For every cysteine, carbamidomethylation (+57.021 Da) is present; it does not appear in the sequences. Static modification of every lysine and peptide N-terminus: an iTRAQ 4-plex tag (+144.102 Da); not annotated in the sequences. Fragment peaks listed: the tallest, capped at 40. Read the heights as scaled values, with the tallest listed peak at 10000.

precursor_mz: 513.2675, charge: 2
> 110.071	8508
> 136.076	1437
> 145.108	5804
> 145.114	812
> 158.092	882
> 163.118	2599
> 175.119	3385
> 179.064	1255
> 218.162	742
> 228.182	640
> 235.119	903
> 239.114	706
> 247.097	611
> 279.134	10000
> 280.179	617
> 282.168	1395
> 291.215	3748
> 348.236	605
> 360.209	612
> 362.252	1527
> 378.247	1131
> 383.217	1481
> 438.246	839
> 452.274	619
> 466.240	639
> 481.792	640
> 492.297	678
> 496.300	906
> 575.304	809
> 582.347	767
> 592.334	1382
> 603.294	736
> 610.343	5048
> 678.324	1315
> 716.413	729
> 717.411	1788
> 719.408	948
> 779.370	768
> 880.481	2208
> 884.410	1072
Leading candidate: HTLNHPY
Probability: 95%
Could also be: -
Chemical formula: C44[13C]3H68N13[15N]O12
Calculated monoisotopic mass: 1024.5212 Da
Observed mass: 1024.520 Da
Marked peaks:
279.134	y2+
110.071	imm. H
145.108	cleaved tag
610.343	b4+
383.217	b2+
136.076	imm. Y
282.168	b1+
592.334	b4-H2O+
496.300	b3+
235.119	int HP
582.347	a4+
466.240	int TLNH

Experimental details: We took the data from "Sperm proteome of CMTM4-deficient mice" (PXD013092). The sample was prepared from Mus musculus. Experimental condition: material: sperm; itraq mix: Cmtm4 knockout and wild type. Cleavage enzyme: trypsin. Measurements were performed with Q Exactive as the instrument.